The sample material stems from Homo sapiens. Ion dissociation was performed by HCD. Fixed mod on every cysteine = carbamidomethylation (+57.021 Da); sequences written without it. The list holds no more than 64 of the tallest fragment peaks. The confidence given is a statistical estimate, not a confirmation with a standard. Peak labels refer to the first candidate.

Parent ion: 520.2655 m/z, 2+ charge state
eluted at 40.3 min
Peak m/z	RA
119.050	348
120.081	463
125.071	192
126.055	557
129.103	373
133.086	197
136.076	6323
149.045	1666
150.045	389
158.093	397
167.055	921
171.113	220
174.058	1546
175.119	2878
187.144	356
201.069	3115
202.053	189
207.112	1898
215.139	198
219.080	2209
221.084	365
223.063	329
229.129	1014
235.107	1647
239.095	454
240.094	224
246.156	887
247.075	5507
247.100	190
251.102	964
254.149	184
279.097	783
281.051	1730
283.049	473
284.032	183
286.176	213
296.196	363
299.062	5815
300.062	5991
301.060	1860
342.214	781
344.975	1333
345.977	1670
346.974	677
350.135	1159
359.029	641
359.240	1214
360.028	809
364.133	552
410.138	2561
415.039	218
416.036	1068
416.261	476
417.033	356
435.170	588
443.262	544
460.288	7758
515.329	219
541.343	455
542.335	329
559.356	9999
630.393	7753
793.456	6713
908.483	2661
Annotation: 175.119 [y(1)]; 246.156 [y(2)]; 359.240 [y(3)]; 460.288 [y(4)]; 559.356 [y(5)]; 630.393 [y(6)]; 793.456 [y(7)]; 908.483 [y(8)]; 247.075 [b(2)]; 410.138 [b(3)]; 158.093 [y(1)-NH3]; 229.129 [y(2)-NH3]; 342.214 [y(3)-NH3]; 443.262 [y(4)-NH3]; 541.343 [y(5)-H2O]; 542.335 [y(5)-NH3]; 219.080 [a(2)]; 171.113 [AV internal]; 187.144 [TL-CO internal]; 207.112 [YA-CO internal]; 215.139 [TL internal]; 235.107 [YA internal]; 251.102 [DY-CO internal]; 279.097 [DY internal]; 286.176 [TLA internal]; 350.135 [DYA internal]; 136.076 [Imm-Y]
Sequences that fit:
1. MDYAVTLAR [99%]
Mods: none; Elemental formula: C45H74N12O14S; Monoisotopic mass: 1038.5168 Da; Intensity explained: 65%; Organism: Homo sapiens; Neutral mass: 1038.516 Da